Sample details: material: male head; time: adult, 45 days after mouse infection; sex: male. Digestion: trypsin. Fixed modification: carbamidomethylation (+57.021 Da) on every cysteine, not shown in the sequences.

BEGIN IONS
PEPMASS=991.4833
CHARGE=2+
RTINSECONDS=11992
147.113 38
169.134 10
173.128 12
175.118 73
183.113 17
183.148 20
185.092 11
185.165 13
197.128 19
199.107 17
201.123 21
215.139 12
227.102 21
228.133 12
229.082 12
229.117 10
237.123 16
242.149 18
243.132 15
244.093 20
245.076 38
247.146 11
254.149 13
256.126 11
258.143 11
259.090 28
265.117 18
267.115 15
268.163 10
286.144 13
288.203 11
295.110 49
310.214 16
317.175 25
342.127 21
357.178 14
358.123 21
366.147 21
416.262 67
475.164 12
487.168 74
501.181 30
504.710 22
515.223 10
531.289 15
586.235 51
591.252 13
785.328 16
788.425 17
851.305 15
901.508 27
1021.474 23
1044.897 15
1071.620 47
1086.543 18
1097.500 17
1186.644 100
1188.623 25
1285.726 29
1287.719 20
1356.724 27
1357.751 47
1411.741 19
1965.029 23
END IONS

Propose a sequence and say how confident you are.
{"M[+15.9949]FAEMAVDAVLSVADLQR": "highly likely"}

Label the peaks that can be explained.
175.118: y1, 258.143: internal SVA, 267.115: a2, 295.110: b2, 357.178: internal DLQ, 366.147: b3, 416.262: y3, 531.289: y4, 788.425: y7, 901.508: y8, 1071.620: y10, 1186.644: y11, 1285.726: y12